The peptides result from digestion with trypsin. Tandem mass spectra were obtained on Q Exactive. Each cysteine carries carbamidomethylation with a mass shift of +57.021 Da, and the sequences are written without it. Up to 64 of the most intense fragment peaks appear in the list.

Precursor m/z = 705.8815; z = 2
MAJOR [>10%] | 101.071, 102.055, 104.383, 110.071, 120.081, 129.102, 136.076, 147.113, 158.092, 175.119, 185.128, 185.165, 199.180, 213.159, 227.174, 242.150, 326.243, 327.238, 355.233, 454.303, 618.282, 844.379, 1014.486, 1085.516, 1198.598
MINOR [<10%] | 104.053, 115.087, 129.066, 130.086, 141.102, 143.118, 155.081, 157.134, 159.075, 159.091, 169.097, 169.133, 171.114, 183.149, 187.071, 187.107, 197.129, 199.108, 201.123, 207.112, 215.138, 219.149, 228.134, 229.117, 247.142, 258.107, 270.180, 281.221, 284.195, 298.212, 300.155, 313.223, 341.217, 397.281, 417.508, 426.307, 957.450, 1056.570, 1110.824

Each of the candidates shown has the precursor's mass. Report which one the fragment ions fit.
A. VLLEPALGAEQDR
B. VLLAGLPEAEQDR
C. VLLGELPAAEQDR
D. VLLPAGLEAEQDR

VLLAGLPEAEQDR, option B. The counts of b and y ions that match are 6 for A, 11 for B, 6 for C and 6 for D.

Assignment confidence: 0.99
Ions assigned: y7 (844.379) | b2 (213.159) | a2 (185.165) | y1 (175.119) | y9 (1014.486) | internal LAG (242.150) | y10 (1085.516) | internal LL-CO (199.180) | y11 (1198.598) | internal LA (185.128) | internal LLAG (355.233) | b3 (326.243) | imm(Q) (101.071) | internal LL (227.174) | y5 (618.282) | imm(E) (102.055) | y1-NH3 (158.092) | b5 (454.303) | y8 (957.450) | internal LA-CO (157.134) | b4 (397.281) | internal EQ (258.107) | a5 (426.307) | internal GL-CO (143.118) | internal GL (171.114) | internal LLA (298.212) | internal AG (129.066)